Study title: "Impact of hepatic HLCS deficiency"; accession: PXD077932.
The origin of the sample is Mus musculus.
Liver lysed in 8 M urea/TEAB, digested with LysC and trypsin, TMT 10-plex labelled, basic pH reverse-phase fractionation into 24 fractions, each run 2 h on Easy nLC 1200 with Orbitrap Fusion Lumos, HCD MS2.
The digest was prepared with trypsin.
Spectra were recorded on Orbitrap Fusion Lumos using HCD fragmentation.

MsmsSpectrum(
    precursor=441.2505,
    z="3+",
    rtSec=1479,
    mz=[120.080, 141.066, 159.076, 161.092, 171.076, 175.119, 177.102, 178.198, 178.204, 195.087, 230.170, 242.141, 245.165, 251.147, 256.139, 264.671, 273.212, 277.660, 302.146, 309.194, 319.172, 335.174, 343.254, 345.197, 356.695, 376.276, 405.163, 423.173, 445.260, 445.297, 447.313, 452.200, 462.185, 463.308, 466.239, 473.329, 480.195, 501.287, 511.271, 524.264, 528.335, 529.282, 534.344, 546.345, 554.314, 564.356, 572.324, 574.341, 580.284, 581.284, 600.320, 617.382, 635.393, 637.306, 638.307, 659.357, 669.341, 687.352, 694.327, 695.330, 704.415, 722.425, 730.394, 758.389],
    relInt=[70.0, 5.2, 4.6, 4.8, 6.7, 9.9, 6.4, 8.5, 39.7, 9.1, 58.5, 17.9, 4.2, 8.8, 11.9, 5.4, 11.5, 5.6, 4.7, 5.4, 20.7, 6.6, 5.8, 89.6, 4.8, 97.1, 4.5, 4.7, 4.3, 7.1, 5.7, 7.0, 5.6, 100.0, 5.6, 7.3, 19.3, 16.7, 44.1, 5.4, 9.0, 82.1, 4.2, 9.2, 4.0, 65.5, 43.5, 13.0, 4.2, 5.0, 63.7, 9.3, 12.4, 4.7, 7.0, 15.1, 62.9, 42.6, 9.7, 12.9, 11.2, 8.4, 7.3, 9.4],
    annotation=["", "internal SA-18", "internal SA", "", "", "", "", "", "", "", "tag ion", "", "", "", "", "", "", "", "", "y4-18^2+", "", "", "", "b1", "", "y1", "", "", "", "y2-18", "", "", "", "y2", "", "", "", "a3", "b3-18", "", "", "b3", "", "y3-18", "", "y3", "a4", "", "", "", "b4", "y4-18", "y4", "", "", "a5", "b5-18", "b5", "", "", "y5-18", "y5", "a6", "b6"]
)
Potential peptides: {"[TMT6plex]-DPSASATSK[TMT6plex]": 0.99}
Modified residues: a TMT 6/10/11-plex tag on the N-terminus and a TMT 6/10/11-plex tag on K9
Backbone bonds with an ion: 7 of 8
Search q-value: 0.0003
Neutral mass: 1320.730 Da